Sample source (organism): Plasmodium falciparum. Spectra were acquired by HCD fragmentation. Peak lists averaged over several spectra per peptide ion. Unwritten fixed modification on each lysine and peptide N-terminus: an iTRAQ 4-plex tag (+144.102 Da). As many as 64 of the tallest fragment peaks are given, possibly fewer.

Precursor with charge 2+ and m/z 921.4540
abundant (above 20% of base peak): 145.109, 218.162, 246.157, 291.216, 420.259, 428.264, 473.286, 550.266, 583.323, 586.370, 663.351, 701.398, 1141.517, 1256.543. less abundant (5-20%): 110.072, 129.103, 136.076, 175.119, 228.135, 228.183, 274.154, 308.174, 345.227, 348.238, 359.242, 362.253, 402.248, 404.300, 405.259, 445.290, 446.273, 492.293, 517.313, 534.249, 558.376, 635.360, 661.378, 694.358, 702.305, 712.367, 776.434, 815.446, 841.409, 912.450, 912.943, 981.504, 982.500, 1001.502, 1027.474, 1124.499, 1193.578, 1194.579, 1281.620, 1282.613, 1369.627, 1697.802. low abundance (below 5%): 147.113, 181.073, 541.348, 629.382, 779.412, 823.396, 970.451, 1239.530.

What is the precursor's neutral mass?
1840.893 Da, from (m/z − 1.00728) × 2.

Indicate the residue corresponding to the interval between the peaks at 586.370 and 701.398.
Gap: 115.028 | Match: aspartate (D) | Residue mass: 115.027

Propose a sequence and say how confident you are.
1. TLNIDNGEEEYEK | very high

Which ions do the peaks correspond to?
imm Y (136.076), tag ion (145.109), a1 (218.162), internal LN (228.135), b1 (246.157), y1 (291.216), b2 (359.242), y2-H2O (402.248), y2 (420.259), a3 (445.290), b3 (473.286), a4 (558.376), y3 (583.323), b4 (586.370), y4-H2O (694.358), b5 (701.398), y4 (712.367), b6 (815.446), y5-H2O (823.396), y5 (841.409), parent-H2O^2+ (912.450), parent-NH3^2+ (912.943), y6 (970.451), b8 (1001.502), y7 (1027.474), y8-NH3 (1124.499), y8 (1141.517), y9 (1256.543), y10 (1369.627)

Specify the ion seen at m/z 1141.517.
The peak at m/z 1141.517 comes from y8, that is, the last 8 residues (NGEEEYEK), charge 1+.

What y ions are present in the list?
y1, y2, y3, y4, y5, y6, y7, y8, y9 and y10.

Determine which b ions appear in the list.
b1, b2, b3, b4, b5, b6 and b8.